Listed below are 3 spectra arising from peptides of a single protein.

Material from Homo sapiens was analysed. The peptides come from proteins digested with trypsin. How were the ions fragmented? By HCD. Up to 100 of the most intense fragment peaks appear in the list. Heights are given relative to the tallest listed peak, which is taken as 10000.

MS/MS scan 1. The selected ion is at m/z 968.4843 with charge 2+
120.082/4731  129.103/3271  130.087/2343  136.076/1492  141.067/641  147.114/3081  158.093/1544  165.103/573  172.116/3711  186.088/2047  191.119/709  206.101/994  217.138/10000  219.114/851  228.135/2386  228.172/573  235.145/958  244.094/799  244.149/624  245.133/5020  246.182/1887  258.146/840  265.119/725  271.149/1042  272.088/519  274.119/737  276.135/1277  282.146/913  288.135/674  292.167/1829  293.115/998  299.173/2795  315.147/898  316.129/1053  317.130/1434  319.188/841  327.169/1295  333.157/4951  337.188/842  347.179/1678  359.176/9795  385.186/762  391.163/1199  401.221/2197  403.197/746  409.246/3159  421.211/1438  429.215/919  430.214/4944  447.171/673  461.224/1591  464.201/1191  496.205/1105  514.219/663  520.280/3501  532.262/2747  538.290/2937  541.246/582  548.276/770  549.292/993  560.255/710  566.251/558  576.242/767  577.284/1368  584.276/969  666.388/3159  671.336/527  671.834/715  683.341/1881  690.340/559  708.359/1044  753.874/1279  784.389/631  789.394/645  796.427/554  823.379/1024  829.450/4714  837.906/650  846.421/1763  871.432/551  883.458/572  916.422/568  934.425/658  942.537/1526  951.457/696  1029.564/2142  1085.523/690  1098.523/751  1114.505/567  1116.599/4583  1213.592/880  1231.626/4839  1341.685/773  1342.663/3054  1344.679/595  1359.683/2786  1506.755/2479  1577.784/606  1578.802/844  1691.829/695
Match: MLNAFQN[+0.9840]SSIYKEYVK, 0.99
Fragment ions:
120.082  Imm-F
129.103  y1-H2O
130.087  y1-NH3
136.076  Imm-Y
147.114  y1
158.093  internal NA-CO
186.088  internal NA
191.119  internal AF-CO
217.138  a2
219.114  internal AF
228.135  internal LN
228.172  y2-H2O
244.094  internal QN[+0.9840]
245.133  b2
246.182  y2
258.146  internal KE
265.119  internal EY-CO
276.135  internal FQ
292.167  internal YK
293.115  internal EY
299.173  internal LNA
333.157  internal NAF
359.176  b3
391.163  internal FQN[+0.9840]
403.197  internal YKE-H2O
409.246  y3
421.211  internal YKE
430.214  b4
520.280  y4-H2O
538.290  y4
549.292  a5
560.255  b5-NH3
577.284  b5
584.276  internal YKEY
666.388  y5
671.336  y11-H2O++
671.834  y11-NH3++
753.874  y12++
789.394  y13++
829.450  y6
837.906  y14-NH3++
846.421  y14++
942.537  y7
1029.564  y8
1116.599  y9
1231.626  y10
1341.685  y11-H2O
1342.663  y11-NH3
1359.683  y11
1506.755  y12
1577.784  y13
1691.829  y14

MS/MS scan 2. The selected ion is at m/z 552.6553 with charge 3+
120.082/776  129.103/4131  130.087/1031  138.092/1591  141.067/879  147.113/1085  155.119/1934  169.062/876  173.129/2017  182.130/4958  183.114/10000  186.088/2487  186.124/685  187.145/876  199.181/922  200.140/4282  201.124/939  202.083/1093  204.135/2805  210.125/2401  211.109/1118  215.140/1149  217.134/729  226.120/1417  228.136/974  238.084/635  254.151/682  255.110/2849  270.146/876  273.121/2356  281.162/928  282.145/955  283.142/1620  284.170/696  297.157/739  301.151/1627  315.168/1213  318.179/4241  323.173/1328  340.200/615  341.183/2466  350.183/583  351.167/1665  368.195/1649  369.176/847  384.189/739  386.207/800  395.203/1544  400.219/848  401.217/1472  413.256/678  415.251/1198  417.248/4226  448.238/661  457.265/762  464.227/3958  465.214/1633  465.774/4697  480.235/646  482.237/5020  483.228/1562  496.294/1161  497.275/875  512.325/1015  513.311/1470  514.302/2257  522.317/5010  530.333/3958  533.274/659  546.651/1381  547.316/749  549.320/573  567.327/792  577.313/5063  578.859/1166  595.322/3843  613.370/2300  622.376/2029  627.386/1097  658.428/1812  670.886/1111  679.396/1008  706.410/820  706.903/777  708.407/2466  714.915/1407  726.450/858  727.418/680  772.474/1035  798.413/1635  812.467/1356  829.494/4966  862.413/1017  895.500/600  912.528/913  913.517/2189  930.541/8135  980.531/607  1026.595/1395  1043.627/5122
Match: QVANSIITGNKIVNGK, 0.99
Fragment ions:
129.103  y1-H2O
130.087  y1-NH3
147.113  y1
173.129  internal SI-CO
183.114  internal SI-H2O
186.088  internal AN
186.124  y2-H2O
187.145  internal IT-CO
200.140  a2
201.124  internal SI
202.083  internal NS
204.135  y2
210.125  b2-H2O
211.109  b2-NH3
215.140  internal IT
228.136  b2
255.110  internal ANS-H2O
273.121  internal ANS
281.162  b3-H2O
282.145  b3-NH3
297.157  internal NSI-H2O
301.151  y3-NH3
315.168  internal NSI
318.179  y3
386.207  internal ANSI
395.203  b4-H2O
400.219  y4-NH3
401.217  internal TGNK
413.256  internal GNKI
415.251  y8++
417.248  y4
457.265  y9-NH3++
465.774  y9++
482.237  b5-H2O
513.311  y5-NH3
522.317  y10++
530.333  y5
546.651  precursor-H2O+++
578.859  y11++
595.322  b6-H2O
613.370  y12-H2O++
622.376  y12++
658.428  y6
670.886  y13-NH3++
679.396  y13++
708.407  b7-H2O
714.915  y14++
772.474  y7
812.467  y8-NH3
829.494  y8
912.528  y9-H2O
913.517  y9-NH3
930.541  y9
1026.595  y10-NH3
1043.627  y10

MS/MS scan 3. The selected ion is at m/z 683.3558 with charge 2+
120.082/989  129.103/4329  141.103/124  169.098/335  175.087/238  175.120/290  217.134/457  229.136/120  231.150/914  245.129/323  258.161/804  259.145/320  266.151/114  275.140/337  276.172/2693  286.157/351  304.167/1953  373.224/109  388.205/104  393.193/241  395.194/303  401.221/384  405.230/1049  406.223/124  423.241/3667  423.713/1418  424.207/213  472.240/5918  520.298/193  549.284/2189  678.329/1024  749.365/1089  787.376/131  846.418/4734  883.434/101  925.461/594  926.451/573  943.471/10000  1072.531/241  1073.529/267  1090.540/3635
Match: FKFPPAEGVSMR, 0.99
Fragment ions:
120.082  Imm-F
141.103  internal PA-CO
169.098  internal PA
175.120  y1
217.134  internal FP-CO
245.129  internal FP
258.161  b2-H2O
259.145  b2-NH3
266.151  internal PPA
276.172  b2
373.224  internal KFP
393.193  y3
395.194  internal PPAE
405.230  b3-H2O
423.241  b3
423.713  y8++
472.240  y9++
520.298  b4
549.284  y5
678.329  y6
749.365  y7
846.418  y8
925.461  y9-H2O
926.451  y9-NH3
943.471  y9
1072.531  y10-H2O
1073.529  y10-H2O isotope
1090.540  y10

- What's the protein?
  Transmembrane protease serine 11B (TMPRSS11B, Q86T26).

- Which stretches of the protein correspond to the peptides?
  MLNAFQNSSIYKEYVK (81-96), FKFPPAEGVSMR (117-128), QVANSIITGNKIVNGK (174-189).

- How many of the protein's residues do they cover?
  covered=44; length=416 residues; coverage=11%